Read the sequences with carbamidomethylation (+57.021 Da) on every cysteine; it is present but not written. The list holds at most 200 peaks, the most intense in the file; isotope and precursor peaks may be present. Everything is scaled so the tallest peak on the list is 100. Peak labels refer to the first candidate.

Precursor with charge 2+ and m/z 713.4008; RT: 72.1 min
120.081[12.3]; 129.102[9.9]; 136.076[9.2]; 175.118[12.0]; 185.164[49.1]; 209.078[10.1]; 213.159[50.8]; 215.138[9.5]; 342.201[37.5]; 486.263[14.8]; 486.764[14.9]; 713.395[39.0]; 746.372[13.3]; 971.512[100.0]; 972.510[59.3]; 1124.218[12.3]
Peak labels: [(175.12, "y1"), (185.16, "a2"), (213.16, "b2"), (342.20, "b3"), (486.26, "y8(2+)"), (486.76, "y8(2+) 13C"), (713.40, "precursor(2+)"), (746.37, "y6"), (971.51, "y8"), (972.51, "y8 13C")]
Leading candidate: LVELPKEEALER - 90%
Mods: none
Elemental formula: C63H108N16O21
Mass error: -0.3 ppm
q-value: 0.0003
Protein match: VOC domain-containing protein (CHLRE_17g704350v5, A0A2K3CP74)
Residues: 188-199
Stretches of unproven order: L1-V2, P5-K6, E7-E11

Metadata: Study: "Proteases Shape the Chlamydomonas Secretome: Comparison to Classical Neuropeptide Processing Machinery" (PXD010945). The biological source of the sample is Chlamydomonas reinhardtii. Soluble mating secretome separated by SDS-PAGE, gel slices in-gel digested with trypsin; nanoUPLC C18 reversed-phase, 3-35% acetonitrile gradient, Orbitrap Fusion DDA; Mascot search. Sample details: material: soluble secretome of mating gametes; extract: SDS-PAGE gel slice, tryptic digest. The protease here was trypsin. Measured on Orbitrap Fusion.